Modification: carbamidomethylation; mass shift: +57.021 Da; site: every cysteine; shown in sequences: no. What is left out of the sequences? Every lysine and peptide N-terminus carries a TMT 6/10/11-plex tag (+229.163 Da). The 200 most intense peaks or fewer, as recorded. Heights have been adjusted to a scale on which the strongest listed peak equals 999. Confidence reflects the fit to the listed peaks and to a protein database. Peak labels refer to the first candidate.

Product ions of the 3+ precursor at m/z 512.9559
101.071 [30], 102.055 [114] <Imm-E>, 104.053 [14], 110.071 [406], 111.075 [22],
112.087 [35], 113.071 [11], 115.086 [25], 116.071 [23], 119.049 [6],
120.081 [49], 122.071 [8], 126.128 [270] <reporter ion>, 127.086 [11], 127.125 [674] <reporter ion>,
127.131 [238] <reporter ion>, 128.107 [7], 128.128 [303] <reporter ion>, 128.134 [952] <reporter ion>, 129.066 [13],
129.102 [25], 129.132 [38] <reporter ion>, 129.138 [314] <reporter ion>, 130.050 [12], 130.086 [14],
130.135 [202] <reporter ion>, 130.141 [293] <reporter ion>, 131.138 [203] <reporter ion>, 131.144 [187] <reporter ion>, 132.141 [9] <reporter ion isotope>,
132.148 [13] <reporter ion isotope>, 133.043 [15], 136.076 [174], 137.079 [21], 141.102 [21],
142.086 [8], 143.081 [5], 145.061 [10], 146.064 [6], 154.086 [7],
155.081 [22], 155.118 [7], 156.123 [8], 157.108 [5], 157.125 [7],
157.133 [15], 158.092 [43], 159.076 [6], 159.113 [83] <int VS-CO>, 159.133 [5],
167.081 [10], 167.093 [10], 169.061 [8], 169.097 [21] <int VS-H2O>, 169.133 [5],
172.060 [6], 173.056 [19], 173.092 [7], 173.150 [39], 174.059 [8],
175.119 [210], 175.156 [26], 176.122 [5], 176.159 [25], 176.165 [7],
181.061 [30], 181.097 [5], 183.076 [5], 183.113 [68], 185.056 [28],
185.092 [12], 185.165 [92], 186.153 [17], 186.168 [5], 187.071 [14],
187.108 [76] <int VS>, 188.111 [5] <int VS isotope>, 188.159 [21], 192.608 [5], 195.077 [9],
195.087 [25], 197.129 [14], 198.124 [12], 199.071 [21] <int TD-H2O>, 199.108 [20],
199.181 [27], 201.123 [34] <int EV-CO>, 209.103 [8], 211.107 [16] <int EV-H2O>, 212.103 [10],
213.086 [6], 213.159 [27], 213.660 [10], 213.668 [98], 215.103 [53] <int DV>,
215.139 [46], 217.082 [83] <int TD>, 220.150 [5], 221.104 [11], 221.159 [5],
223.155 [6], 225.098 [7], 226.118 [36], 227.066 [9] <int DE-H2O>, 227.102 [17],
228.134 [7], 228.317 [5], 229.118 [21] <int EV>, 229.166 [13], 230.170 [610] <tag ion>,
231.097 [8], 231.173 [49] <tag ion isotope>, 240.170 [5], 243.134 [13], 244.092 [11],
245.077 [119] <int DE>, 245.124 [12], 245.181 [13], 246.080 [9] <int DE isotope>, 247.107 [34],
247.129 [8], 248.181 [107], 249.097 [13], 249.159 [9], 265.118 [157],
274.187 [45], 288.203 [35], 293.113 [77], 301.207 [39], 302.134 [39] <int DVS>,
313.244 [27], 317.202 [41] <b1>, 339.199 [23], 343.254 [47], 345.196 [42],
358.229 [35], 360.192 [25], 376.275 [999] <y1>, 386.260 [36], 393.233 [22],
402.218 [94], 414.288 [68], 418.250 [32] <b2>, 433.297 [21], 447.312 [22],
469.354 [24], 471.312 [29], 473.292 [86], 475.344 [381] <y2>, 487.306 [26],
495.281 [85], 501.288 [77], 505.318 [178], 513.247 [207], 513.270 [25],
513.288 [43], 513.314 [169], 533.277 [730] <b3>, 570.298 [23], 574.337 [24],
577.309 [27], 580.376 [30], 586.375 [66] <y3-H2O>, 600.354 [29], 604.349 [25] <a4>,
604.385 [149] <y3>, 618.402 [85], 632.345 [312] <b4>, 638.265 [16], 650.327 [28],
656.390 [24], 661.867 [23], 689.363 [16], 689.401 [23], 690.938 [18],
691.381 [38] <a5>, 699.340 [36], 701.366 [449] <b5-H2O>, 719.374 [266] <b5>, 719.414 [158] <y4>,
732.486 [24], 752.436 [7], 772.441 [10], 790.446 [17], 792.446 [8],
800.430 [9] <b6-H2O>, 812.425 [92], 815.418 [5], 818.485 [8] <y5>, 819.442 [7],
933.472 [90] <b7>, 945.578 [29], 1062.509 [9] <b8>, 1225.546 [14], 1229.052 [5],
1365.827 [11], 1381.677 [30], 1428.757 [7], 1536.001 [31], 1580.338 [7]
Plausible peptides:
1. STDVSVDEVK: 99%
Modified residues: only the fixed ones
Formula: C60[13C]8H115N13[15N]2O24
Theoretical neutral mass: 1535.8448 Da
Precursor error: +0.7 ppm
Explained intensity: 64%
Measured neutral mass: 1535.846 Da

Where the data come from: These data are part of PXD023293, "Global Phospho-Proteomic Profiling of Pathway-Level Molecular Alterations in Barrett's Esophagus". The biological material was derived from Homo sapiens. Sample details: material: esophageal biopsy; multiplexed: Barrett's esophagus, paired adjacent normal and non-Barrett's control biopsies. The protease used was trypsin. Run on Q Exactive HF-X. Where isotope peaks gave a fragment's charge, it was converted to its singly charged m/z.